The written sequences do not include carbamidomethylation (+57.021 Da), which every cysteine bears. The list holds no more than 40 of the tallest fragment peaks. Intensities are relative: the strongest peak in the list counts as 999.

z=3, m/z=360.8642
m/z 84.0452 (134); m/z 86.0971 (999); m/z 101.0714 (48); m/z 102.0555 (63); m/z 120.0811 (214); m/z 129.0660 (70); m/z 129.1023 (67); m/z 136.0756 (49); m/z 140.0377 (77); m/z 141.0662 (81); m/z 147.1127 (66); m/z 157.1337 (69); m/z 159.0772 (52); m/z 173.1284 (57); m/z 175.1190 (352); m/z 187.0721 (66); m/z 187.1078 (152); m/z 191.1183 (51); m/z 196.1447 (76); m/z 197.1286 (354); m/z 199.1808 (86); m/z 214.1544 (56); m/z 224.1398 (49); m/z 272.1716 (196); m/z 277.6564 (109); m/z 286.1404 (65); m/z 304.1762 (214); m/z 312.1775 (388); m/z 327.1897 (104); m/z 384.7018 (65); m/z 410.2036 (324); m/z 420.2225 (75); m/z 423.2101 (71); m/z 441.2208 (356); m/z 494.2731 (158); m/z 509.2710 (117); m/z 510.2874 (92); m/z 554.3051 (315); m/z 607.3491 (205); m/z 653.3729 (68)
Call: QLADVLEHR [near certain, 99%]
Mass error: -1.5 ppm
Matched intensity: 62%
Bond coverage: 7 of 8
Protein match: EF-hand domain-containing protein (FRAAL2455, Q0RMZ2)
Location: 21-29
Measured neutral mass: 1079.571 Da
Annotated peaks: imm E-18 at 84.0452 | imm L/I at 86.0971 | a1 at 101.0714 | imm E at 102.0555 | internal AD-28 at 159.0772 | y1 at 175.1190 | internal AD at 187.0721 | a2 at 214.1544 | b2-18 at 224.1398 | y4^2+ at 277.6564 | internal ADV at 286.1404 | y2 at 312.1775 | y5^2+ at 327.1897 | y6^2+ at 384.7018 | b4-18 at 410.2036 | y7^2+ at 420.2225 | y3-18 at 423.2101 | y3 at 441.2208 | b5-18 at 509.2710 | y4 at 554.3051 | y5 at 653.3729

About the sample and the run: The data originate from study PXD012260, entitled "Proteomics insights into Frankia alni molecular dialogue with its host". Taxonomy: Frankia alni ACN14a. Conditions of this sample: strain: ACN14a. The proteins underwent trypsin digestion. Source instrument: Q Exactive.